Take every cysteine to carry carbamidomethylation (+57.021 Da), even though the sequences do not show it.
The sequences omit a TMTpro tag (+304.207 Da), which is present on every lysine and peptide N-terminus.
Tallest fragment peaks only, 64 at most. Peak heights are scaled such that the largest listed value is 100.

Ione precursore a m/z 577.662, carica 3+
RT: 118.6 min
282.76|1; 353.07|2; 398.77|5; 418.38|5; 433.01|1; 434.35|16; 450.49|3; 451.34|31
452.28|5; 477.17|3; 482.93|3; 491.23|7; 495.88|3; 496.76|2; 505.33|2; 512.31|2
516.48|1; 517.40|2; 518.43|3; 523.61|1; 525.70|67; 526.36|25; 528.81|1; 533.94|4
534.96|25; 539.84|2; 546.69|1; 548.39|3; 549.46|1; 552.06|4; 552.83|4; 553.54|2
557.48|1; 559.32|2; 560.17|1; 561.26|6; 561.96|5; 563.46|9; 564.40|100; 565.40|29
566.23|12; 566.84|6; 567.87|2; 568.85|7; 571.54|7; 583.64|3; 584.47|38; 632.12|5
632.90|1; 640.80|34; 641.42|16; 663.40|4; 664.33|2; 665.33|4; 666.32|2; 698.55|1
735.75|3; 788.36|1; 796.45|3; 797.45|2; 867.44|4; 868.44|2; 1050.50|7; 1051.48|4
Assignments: y1 +K at 451.34, y2 +I at 564.40, y3 +V at 663.40, y7++ at 533.94, b1 +L at 418.38, b3 +SC at 665.33, b4 +M at 796.45, b5 +A at 867.44, b6++ +N at 491.23, b7++ +S at 534.96, b8++ +V at 584.47, b9++ +I at 640.80, b7-H2O at 1050.50, b7-H2O++ at 525.70, b5++ or y1-NH3 at 434.35, y1 M+1 at 452.28, y2 M+1 at 565.40, y3 M+1 at 664.33, b3 M+1 at 666.32, b4 M+1 at 797.45, b5 M+1 at 868.44, b7-H2O M+1 at 1051.48
Ranked matches: {"LSCMANSVIK": "99%"}
Explained intensity: 70%
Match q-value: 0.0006
Species: Homo sapiens

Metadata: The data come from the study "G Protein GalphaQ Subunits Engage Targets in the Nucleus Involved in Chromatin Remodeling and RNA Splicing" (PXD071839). The sample analysed here came from Homo sapiens. Sample conditions: strain: HEK293A; material: cells; extract: streptavidin pulldown of biotinylated proteins; multiplexed conditions: Galphaq(Q209L)-TurboID, Galphaq(wild type)-TurboID, TurboID-CaaX control. Digestion was done with trypsin. MS/MS on Orbitrap Fusion, fragmentation by CID. MS2 resolution: low (0.5 m/z tolerance).